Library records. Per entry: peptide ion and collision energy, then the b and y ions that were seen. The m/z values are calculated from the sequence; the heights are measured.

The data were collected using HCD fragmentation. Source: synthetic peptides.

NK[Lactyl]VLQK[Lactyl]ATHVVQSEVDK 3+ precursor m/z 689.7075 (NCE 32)
147.1128 42 "y1"
262.1397 16 "y2"
315.1663 100 "b2"
328.1923 12 "b5++"
361.2082 19 "y3"
414.2347 32 "b3"
428.2504 3 "b6++"
490.2508 1 "y4"
571.2960 5 "y10++"
577.2828 14 "y5"
606.8146 2 "y11++"
632.3564 4 "b10++"
681.8906 1 "b11++"
706.8726 37 "y12++"
770.9019 19 "y13++"
827.4440 35 "y14++"
876.9781 37 "y15++"
903.4782 11 "y8"
977.0362 4 "y16++"
1040.5371 3 "y9"
1141.5848 8 "y10"
1212.6219 11 "y11"
1362.7739 1 "b11"

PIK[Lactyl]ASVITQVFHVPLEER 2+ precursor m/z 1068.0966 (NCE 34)
175.1190 45 "y1"
211.1441 15 "b2"
304.1616 24 "y2"
411.2602 63 "b3"
482.2973 33 "b4"
569.3293 14 "b5"
643.3409 100 "y5"
668.3978 9 "b6"
742.4094 23 "y6"
781.4818 8 "b7"
783.9355 7 "y13++"
879.4683 28 "y7"
1026.5367 39 "y8"
1125.6051 19 "y9"
1253.6637 18 "y10"
1354.7114 57 "y11"
1393.7838 11 "b12"
1467.7954 47 "y12"
1492.8522 7 "b13"
1566.8639 15 "y13"
1653.8959 24 "y14"
1724.9330 22 "y15"

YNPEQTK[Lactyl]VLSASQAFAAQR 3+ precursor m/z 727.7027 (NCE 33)
175.1190 35 "y1"
278.1135 38 "b2"
303.1775 8 "y2"
374.2146 27 "y3"
439.7276 3 "y8++"
445.2518 46 "y4"
467.2193 10 "b7++"
504.2089 3 "b4"
516.7535 9 "b8++"
575.3042 4 "y11++"
592.3202 88 "y5"
616.8115 2 "b10++"
632.2675 9 "b5"
663.3573 100 "y6"
733.3151 9 "b6"
791.4158 45 "y7"
878.4479 83 "y8"
933.4312 31 "b7"
949.4850 44 "y9"
952.4973 4 "y17++"
1009.5187 5 "y18++"
1032.4996 32 "b8"
1036.5171 76 "y10"
1145.5837 8 "b9"
1149.6011 41 "y11"
1248.6696 17 "y12"
1549.8333 5 "y14"

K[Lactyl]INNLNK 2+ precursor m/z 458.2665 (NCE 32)
147.1128 42 "y1"
261.1557 40 "y2"
314.2074 20 "b2"
328.1923 3 "b5++"
358.2085 1 "y6++"
374.2398 11 "y3"
428.2504 17 "b3"
488.2827 16 "y4"
542.2933 17 "b4"
602.3256 100 "y5"
655.3774 20 "b5"
715.4097 38 "y6"
769.4203 2 "b6"

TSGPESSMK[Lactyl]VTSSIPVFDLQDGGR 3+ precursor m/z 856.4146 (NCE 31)
175.1190 11 "y1"
189.0870 7 "b2"
232.1404 1 "y2"
289.1619 22 "y3"
343.1612 2 "b4"
404.1888 7 "y4"
472.2038 3 "b5"
489.2159 12 "b9++"
503.7513 1 "y9++"
532.2474 10 "y5"
538.7501 5 "b10++"
552.2776 18 "y10++"
559.2358 4 "b6"
589.2739 16 "b11++"
608.8196 4 "y11++"
645.3315 15 "y6"
746.3755 1 "y14++"
760.3584 7 "y7"
777.3083 5 "b8"
795.9097 1 "y15++"
904.4427 2 "b17++"
907.4268 26 "y8"
961.4880 4 "y17++"
977.4244 14 "b9"
1006.4952 11 "y9"
1048.5200 1 "y19++"
1076.4928 12 "b10"
1082.5276 1 "b20++"
1103.5480 100 "y10"
1161.5677 1 "y21++"
1168.5518 1 "b22++"
1177.5405 2 "b11"
1216.6321 1 "y11"
1233.5945 1 "y23++"
1303.6641 2 "y12"
1351.6046 1 "b13"
1464.6886 2 "b14"
1491.7438 1 "y14"

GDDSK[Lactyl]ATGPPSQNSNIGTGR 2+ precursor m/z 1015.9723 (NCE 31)
173.0557 3 "b2"
175.1190 42 "y1"
232.1404 28 "y2"
333.1881 15 "y3"
375.1147 3 "b4"
390.2096 74 "y4"
503.2936 19 "y5"
575.2308 28 "b5"
607.2702 3 "b12++"
614.3074 43 "y12++"
617.3365 2 "y6"
646.2679 14 "b6"
704.3686 15 "y7"
747.3156 5 "b7"
804.3370 2 "b8"
818.4115 7 "y8"
828.9186 8 "y16++"
872.4346 8 "y17++"
901.3898 13 "b9"
946.4701 24 "y9"
998.4425 48 "b10"
1033.5021 6 "y10"
1130.5549 22 "y11"
1213.5331 12 "b12"
1227.6077 100 "y12"
1284.6292 93 "y13"
1385.6768 66 "y14"
1456.7139 79 "y15"

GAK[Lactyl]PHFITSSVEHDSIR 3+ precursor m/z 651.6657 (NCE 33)
129.0659 20 "b2"
175.1190 87 "y1"
314.1641 77 "y5++"
329.1819 73 "b3"
375.2350 49 "y3"
378.6854 14 "y6++"
471.7356 10 "y8++"
490.2620 52 "y4"
515.2516 13 "y9++"
563.2936 12 "b5"
565.7755 24 "y10++"
622.3175 9 "y11++"
627.3209 93 "y5"
695.8517 37 "y12++"
710.3621 11 "b6"
756.3635 100 "y6"
764.3812 38 "y13++"
812.9075 60 "y14++"
823.4461 18 "b7"
833.3970 35 "b15++"
855.4319 23 "y7"
924.4938 13 "b8"
942.4639 27 "y8"
1029.4960 42 "y9"
1098.5579 17 "b10"
1130.5437 70 "y10"
1197.6262 9 "b11"
1243.6277 48 "y11"
1326.6688 12 "b12"
1390.6962 44 "y12"

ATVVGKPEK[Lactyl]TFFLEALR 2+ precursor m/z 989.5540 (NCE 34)
173.0921 6 "b2"
175.1190 13 "y1"
272.1605 14 "b3"
288.2030 3 "y2"
359.2401 6 "y3"
371.2289 4 "b4"
488.2827 2 "y4"
601.3668 2 "y5"
711.8850 10 "y11++"
748.4352 3 "y6"
775.9325 5 "y12++"
804.4432 2 "y13++"
895.5036 5 "y7"
996.5513 7 "y8"
1196.6674 10 "y9"
1325.7100 5 "y10"
1422.7627 100 "y11"
1550.8577 5 "y12"
1607.8792 20 "y13"
1706.9476 4 "y14"

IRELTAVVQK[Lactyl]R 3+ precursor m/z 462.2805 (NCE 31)
175.1190 19 "y1"
252.1505 3 "y3++"
270.1924 2 "b2"
301.6847 17 "y4++"
307.1870 4 "b5++"
342.7056 5 "b6++"
351.2189 7 "y5++"
375.2350 22 "y2"
392.2398 1 "b7++"
399.2350 3 "b3"
441.7740 1 "b8++"
503.2936 97 "y3"
512.3191 4 "b4"
602.3621 100 "y4"
605.8613 1 "b10++"
613.3668 12 "b5"
684.4039 92 "b6"
701.4304 22 "y5"
772.4676 7 "y6"
783.4723 49 "b7"
873.5153 1 "y7"
882.5407 3 "b8"
1010.5993 1 "b9"

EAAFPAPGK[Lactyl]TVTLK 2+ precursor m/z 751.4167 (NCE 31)
147.1128 26 "y1"
201.0870 47 "b2"
260.1969 6 "y2"
272.1241 90 "b3"
361.2445 4 "y3"
419.1925 8 "b4"
458.2791 60 "y8++"
460.3130 5 "y4"
493.7977 3 "y9++"
542.3240 35 "y10++"
561.3607 9 "y5"
587.2824 5 "b6"
615.8583 17 "y11++"
678.3639 1 "b13++"
761.4767 3 "y6"
818.4982 10 "y7"
915.5510 100 "y8"
941.4727 4 "b9"
986.5881 22 "y9"
1083.6409 96 "y10"
1230.7092 12 "y11"
1301.7463 2 "y12"

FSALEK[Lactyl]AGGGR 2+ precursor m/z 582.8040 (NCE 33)
175.1190 15 "y1"
232.1404 3 "y2"
235.1077 16 "b2"
289.1619 6 "y3"
306.1448 18 "b3"
309.1719 3 "y6++"
346.1833 35 "y4"
373.6932 3 "y7++"
417.2205 55 "y5"
419.2289 3 "b4"
430.2352 7 "y8++"
617.3365 69 "y6"
746.3792 100 "y7"
748.3876 1 "b6"
859.4632 57 "y8"
930.5003 62 "y9"
933.4677 3 "b9"
1017.5323 36 "y10"

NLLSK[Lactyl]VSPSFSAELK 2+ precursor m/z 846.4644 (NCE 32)
147.1128 43 "y1"
228.1343 100 "b2"
260.1969 7 "y2"
341.2183 91 "b3"
428.2504 11 "b4"
483.2505 8 "y9++"
499.7795 14 "b9++"
547.3086 33 "y5"
628.3665 14 "b5"
676.3588 4 "y12++"
694.3770 16 "y6"
727.4349 2 "b6"
773.4116 20 "b14++"
781.4091 30 "y7"
814.4669 5 "b7"
878.4618 69 "y8"
911.5197 5 "b8"
965.4938 82 "y9"
1064.5623 63 "y10"
1264.6783 10 "y11"
1351.7103 27 "y12"
1464.7944 18 "y13"